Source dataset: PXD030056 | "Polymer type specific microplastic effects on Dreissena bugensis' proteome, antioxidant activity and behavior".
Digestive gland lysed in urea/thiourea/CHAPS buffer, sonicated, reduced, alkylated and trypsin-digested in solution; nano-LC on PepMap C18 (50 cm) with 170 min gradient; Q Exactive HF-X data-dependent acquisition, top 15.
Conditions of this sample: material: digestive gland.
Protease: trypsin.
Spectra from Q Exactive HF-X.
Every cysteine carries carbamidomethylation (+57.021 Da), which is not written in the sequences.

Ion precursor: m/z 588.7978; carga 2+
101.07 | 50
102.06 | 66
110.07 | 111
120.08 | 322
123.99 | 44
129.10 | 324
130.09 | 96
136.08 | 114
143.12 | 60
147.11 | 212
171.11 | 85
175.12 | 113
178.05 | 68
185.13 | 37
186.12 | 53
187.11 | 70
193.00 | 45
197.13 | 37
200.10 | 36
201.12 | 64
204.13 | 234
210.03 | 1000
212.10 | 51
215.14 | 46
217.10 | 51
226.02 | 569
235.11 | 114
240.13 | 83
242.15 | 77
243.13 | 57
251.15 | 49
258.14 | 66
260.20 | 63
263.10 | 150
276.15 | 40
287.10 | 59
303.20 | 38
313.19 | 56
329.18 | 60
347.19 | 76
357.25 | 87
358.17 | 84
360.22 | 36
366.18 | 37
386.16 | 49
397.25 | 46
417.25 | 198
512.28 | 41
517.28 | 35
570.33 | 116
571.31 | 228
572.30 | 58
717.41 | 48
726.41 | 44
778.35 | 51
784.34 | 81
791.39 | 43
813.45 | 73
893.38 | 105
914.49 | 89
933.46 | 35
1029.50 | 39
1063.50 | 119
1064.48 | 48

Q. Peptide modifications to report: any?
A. Modifications to report: none.

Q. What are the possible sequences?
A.
* FDTSTLDHLK, confident

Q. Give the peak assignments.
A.
110.07 imm(H)
120.08 imm(F)
129.10 y1-H2O
130.09 y1-NH3
147.11 y1
235.11 a2
260.20 y2
263.10 b2
313.19 y5++
366.18 internal LDH
397.25 y3
512.28 y4
726.41 y6
813.45 y7
914.49 y8
1029.50 y9

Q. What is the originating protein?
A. Eukaryotic translation initiation factor 3 subunit I (DPMN_105001, A0A9D4HBJ0, Dreissena polymorpha), residues 215 to 224.

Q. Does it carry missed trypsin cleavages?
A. No site was missed.